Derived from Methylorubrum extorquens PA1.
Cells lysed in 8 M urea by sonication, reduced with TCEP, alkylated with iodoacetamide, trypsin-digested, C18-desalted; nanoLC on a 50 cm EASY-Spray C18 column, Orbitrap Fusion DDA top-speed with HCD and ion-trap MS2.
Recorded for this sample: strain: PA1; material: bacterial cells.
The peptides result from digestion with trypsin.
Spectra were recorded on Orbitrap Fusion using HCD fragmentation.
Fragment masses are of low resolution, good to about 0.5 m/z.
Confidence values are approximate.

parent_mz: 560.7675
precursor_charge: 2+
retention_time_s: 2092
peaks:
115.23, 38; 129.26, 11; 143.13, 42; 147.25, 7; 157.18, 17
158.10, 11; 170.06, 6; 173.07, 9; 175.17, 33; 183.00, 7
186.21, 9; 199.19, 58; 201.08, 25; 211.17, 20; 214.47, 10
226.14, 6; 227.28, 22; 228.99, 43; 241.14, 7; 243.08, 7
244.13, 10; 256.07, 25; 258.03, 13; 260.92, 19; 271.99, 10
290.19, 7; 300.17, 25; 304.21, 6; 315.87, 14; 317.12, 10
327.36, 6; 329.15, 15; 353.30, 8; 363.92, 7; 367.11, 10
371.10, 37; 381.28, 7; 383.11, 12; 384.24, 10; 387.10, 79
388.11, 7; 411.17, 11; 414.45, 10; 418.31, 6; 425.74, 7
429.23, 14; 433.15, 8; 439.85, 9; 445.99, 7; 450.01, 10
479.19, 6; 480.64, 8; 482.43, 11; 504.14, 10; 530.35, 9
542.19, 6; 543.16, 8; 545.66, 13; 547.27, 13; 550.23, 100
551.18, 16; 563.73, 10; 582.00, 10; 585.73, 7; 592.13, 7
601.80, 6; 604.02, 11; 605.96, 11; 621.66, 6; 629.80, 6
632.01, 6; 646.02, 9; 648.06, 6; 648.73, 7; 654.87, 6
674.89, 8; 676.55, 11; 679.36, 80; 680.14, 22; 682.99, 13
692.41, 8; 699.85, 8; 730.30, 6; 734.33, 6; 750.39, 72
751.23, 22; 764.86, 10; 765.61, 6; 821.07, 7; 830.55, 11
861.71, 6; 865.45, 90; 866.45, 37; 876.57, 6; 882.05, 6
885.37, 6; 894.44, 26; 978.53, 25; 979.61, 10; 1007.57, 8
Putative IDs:
1) AALDAEYPDR [0.99]
Mass error: +0.7 ppm; Share of listed intensity explained: 46%; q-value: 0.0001; Protein's organism: Methylorubrum extorquens; Measured neutral mass: 1119.520 Da
Ion assignments: 115.23 = a2 | 143.13 = b2 | 157.18 = y1-H2O | 175.17 = y1 | 256.07 = b3 | 290.19 = y2 | 353.30 = b4-H2O | 371.10 = b4 | 387.10 = y3 | 388.11 = y3 iso1 | 550.23 = y4 | 551.18 = y4 iso1 | 679.36 = y5 | 734.33 = b7 | 750.39 = y6 | 751.23 = y6 iso1 | 865.45 = y7 | 866.45 = y7 iso1 | 978.53 = y8 | 979.61 = y8 iso1